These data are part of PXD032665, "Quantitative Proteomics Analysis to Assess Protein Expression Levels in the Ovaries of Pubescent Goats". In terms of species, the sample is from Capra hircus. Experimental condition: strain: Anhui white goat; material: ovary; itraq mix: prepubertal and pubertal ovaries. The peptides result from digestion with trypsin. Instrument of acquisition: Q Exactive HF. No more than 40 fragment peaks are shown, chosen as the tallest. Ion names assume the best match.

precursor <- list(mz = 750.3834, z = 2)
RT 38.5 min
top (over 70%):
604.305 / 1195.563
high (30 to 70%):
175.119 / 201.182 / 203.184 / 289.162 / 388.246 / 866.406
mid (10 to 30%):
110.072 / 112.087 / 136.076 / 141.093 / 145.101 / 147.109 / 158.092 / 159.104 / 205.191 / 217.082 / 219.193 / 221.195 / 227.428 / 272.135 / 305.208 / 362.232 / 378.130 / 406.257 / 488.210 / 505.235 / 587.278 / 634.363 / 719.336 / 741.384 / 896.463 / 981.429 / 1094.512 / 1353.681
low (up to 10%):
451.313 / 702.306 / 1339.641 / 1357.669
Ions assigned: y1 at 175.119 | y2 at 289.162 | y4 at 505.235 | y5 at 604.305 | y6 at 719.336 | y7 at 866.406 | y8 at 981.429 | y9 at 1094.512 | b1 at 406.257 | b3 at 634.363 | b5 at 896.463 | y1-NH3 at 158.092 | y2-NH3 at 272.135 | y4-NH3 at 488.210 | y5-NH3 at 587.278 | y6-NH3 at 702.306 | prec-H2O²⁺ at 741.384 | int(SE) at 217.082 | int(DFD) at 378.130 | imm. R-NH3 at 112.087
Proposed peptide: [+304.2054]-TLDFDVSENR - confident
Modified residues: an iTRAQ 8-plex tag on the N-terminus; Formula: C57[13C]7H102N17[15N]O23; Calculated monoisotopic mass: 1498.7570 Da; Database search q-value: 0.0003; Precursor neutral mass: 1498.752 Da; Stretches of unproven order: S7-E8